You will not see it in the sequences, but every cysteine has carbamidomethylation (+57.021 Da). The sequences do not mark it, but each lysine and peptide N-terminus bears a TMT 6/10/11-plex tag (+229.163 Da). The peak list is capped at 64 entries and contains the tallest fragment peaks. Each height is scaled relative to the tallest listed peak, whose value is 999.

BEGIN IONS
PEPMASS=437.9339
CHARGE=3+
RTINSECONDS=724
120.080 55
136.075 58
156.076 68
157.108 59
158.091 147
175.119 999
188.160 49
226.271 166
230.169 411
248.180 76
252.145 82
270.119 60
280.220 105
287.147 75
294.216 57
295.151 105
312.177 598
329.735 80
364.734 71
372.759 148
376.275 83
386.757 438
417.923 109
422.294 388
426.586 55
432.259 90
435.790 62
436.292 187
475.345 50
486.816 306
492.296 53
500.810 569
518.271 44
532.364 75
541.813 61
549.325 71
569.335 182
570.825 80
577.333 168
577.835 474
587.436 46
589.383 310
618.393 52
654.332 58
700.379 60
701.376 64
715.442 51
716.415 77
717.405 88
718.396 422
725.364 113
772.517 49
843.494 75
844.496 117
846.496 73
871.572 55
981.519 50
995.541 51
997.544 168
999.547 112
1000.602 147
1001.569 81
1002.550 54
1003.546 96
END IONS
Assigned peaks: 175.12 is y1, 312.18 is y2, 654.33 is y5, 725.36 is y6, 587.44 is b1, 294.22 is b1^2, 329.74 is b2^2, 772.52 is b3, 386.76 is b3^2, 871.57 is b4, 436.29 is b4^2, 1000.60 is b5, 500.81 is b5^2, 569.34 is b6^2, 157.11 is y1-H2O, 158.09 is y1-NH3, 295.15 is y2-NH3, 492.30 is b5-NH3^2, 432.26 is parent-NH3^3, 230.17 is cleaved tag
Suggested sequence: KANVEHR (99%)
PTMs: only the fixed ones
Chemical formula: C51[13C]8H100N16[15N]2O15
Calculated monoisotopic mass: 1310.7825 Da
Precursor mass error: -2.0 ppm
Share of listed intensity explained: 47%
Bond coverage: 6 of 6

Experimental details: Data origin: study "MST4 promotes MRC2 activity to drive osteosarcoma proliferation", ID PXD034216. The analysed material came from Homo sapiens. Conditions of this sample: strain: SaOS-2; material: osteosarcoma cells; tmt mix: MST4 overexpression and empty vector control, three replicates each. Cleavage enzyme: trypsin. Tandem mass spectra were obtained on Orbitrap Fusion by means of HCD fragmentation.